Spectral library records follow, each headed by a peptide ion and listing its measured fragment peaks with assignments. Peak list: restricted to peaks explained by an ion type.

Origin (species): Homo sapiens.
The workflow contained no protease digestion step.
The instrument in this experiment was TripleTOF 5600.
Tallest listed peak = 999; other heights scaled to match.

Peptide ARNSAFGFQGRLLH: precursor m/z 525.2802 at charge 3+
110.073 101 H immonium
120.081 88 F immonium
156.076 88 y1
211.119 23 b2-NH3
429.216 21 b4
500.263 70 b5
595.368 55 y5
596.810 39 b11²⁺
647.327 15 b6
704.348 122 b7
706.397 26 y6-NH3
723.420 53 y6
823.423 19 a8
851.419 26 b8
870.481 22 y7
927.515 31 y8
1192.580 32 b11
1305.680 31 b12
1390.771 57 a13
1418.770 65 b13
1573.830 999 p
How sure: very strong

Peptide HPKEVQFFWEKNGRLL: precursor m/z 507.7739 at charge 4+
110.074 177 H immonium
159.093 76 W immonium
235.120 50 b2
328.173 23 int. NGR
345.208 36 b3-H2O
456.268 16 int. KNGR
458.312 75 y4
474.251 34 b4-H2O
555.320 16 y5-NH3
572.354 241 y5
600.305 14 b9²⁺
631.008 36 y15³⁺
700.441 67 y6
701.369 17 b6-H2O
829.479 92 y7
985.528 15 a8
1013.520 16 b8
1014.549 234 p²⁺
1162.639 89 y9
1309.695 117 y10
1328.648 19 b10
1419.772 26 y11-H2O
1437.764 43 y11
1665.882 22 y13
2028.090 999 p
How sure: very strong

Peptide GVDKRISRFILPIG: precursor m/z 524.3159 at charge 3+
286.177 40 y3
456.774 19 b8²⁺
499.311 69 y9-H2O²⁺
586.846 68 b10²⁺
707.934 24 y12²⁺
912.520 31 b8
1031.608 53 a9
1059.593 49 b9
1171.714 43 y10
1172.680 42 b10
1257.773 261 a11
1285.783 999 b11
1495.891 48 b13
How sure: very strong

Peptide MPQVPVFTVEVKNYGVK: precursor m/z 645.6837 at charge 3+
104.055 169 M immonium
229.103 108 b2
357.159 247 b3
580.316 84 y5
602.009 168 y16³⁺
708.408 102 y6
807.474 140 y7
936.520 133 y8
1035.566 117 y9
1136.630 138 y10
1283.700 91 y11
1479.822 249 y13
1578.877 204 y14
1706.927 117 y15
1804.006 145 y16
1935.041 999 p
How sure: very strong